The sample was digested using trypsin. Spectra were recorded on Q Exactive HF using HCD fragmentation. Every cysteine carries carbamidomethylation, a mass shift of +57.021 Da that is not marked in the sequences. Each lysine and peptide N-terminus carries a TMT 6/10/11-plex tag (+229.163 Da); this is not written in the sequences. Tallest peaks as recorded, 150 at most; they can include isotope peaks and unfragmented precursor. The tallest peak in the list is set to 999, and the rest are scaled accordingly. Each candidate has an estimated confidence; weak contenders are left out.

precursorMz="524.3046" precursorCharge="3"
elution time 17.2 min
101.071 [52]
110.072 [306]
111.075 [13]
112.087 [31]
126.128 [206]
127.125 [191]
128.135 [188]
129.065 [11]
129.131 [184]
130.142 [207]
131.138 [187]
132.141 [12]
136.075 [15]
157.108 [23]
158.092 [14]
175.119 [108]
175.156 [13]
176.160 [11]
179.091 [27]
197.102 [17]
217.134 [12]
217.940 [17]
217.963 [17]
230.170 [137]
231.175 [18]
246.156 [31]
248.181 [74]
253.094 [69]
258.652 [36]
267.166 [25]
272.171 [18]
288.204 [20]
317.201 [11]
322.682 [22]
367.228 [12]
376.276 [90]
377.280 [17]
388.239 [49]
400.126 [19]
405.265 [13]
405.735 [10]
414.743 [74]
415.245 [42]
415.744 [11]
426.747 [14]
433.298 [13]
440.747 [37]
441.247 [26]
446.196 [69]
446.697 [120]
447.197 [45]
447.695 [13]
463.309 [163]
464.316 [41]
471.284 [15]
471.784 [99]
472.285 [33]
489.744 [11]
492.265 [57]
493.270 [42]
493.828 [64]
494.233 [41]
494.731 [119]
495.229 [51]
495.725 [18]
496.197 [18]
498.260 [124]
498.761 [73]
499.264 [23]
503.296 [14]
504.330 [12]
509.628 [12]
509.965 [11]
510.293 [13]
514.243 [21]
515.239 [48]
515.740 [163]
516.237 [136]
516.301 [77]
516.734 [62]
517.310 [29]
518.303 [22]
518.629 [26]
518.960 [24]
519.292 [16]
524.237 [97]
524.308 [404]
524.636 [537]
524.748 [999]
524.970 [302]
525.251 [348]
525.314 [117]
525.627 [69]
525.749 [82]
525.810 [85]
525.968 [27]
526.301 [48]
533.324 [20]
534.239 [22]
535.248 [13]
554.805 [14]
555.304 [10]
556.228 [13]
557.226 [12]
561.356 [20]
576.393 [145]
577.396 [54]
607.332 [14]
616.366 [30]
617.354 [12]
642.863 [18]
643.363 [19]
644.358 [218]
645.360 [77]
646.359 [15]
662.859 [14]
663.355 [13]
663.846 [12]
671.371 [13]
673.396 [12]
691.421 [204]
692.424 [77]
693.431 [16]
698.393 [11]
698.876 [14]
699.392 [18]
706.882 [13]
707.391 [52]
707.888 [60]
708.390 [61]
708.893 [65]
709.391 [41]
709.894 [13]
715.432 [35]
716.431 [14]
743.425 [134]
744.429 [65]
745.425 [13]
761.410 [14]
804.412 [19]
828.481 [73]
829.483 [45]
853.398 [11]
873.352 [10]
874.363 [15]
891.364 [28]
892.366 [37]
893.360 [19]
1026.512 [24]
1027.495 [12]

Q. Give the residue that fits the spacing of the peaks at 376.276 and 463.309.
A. gap=87.033; residue=serine (S); residue mass=87.032

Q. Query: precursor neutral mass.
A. It comes to 1569.892 Da, via (m/z − 1.00728) × 3.

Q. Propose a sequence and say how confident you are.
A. {"SAQQVHDISK": "high"}

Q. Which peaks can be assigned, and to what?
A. 524.308 is prec+++, 110.072 is imm H, 644.358 is b4+, 130.142 is tag reporter, 126.128 is tag reporter, 691.421 is y4+, 127.125 is tag reporter, 128.135 is tag reporter, 131.138 is tag reporter, 129.131 is tag reporter, 463.309 is y2+, 576.393 is y3+, 230.170 is whole tag, 743.425 is b5+, 498.260 is b7++, 376.276 is y1+, 645.360 is b4+ isotope, 692.424 is y4+ isotope, 516.301 is b3+, 414.743 is y5++, 498.761 is b7++ isotope, 828.481 is y5+, 253.094 is int. HD, 744.429 is b5+ isotope, 577.396 is y3+ isotope, 101.071 is imm Q, 388.239 is b2+, 829.483 is y5+ isotope, 415.245 is y5++ isotope, 464.316 is y2+ isotope, 440.747 is b6++, 715.432 is a5+, 616.366 is a4+, 441.247 is b6++ isotope, 518.629 is prec-NH3+++, 518.960 is prec-NH3+++ isotope, 499.264 is b7++ 2nd isotope, 518.303 is prec-H2O+++, 231.175 is whole tag isotope, 377.280 is y1+ isotope, 519.292 is prec-NH3+++ 2nd isotope, 693.431 is y4+ 2nd isotope, 646.359 is b4+ 2nd isotope, 554.805 is b8++, 716.431 is a5+ isotope, 111.075 is imm H isotope, 132.141 is tag reporter isotope, 317.201 is b1+, 489.744 is b7-NH3++, 415.744 is y5++ 2nd isotope, 405.735 is y5-H2O++, 555.304 is b8++ isotope